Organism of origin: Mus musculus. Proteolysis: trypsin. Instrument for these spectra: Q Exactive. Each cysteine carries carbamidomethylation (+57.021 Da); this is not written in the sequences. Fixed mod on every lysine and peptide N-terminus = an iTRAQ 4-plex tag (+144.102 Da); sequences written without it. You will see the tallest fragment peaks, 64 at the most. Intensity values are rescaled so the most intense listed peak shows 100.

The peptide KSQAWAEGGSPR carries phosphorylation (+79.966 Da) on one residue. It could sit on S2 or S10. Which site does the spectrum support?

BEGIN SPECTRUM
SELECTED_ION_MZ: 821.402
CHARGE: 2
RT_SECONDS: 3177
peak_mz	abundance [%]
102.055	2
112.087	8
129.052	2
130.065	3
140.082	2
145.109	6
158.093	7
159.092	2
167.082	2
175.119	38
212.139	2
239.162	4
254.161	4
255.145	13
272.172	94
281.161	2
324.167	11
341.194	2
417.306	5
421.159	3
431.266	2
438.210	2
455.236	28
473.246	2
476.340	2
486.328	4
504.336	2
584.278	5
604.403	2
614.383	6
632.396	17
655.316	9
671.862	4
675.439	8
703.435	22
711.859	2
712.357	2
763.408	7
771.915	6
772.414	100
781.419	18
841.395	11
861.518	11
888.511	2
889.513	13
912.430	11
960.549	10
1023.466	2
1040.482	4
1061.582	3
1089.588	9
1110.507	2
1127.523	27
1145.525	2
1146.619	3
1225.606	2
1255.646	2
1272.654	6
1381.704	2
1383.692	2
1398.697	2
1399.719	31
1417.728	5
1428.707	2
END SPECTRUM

A modification at S10 accounts for b3 at 632.396, b4 at 703.435 and b5 at 889.513, whereas one at S2 does not. KSQAWAEGGS(+79.97)PR, modified at S10.

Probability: 99%
Peak identities: 102.055 [immonium E], 112.087 [immonium R-NH3], 145.109 [whole tag], 158.093 [y1-NH3], 159.092 [immonium W], 175.119 [y1], 254.161 [y2-H2O], 255.145 [y2-NH3], 272.172 [y2], 341.194 [y3-H3PO4], 417.306 [b1], 421.159 [y3-H2O], 455.236 [y5-H3PO4], 476.340 [a2], 486.328 [b2-H2O], 504.336 [b2], 584.278 [y6-H3PO4], 604.403 [a3], 614.383 [b3-H2O], 632.396 [b3], 655.316 [y7-H3PO4], 675.439 [a4], 703.435 [b4], 772.414 [parent-H3PO4²⁺], 841.395 [y8-H3PO4], 861.518 [a5], 889.513 [b5], 912.430 [y9-H3PO4], 960.549 [b6], 1040.482 [y10-H3PO4], 1089.588 [b7], 1127.523 [y11-H3PO4], 1146.619 [b8], 1272.654 [b10-H3PO4]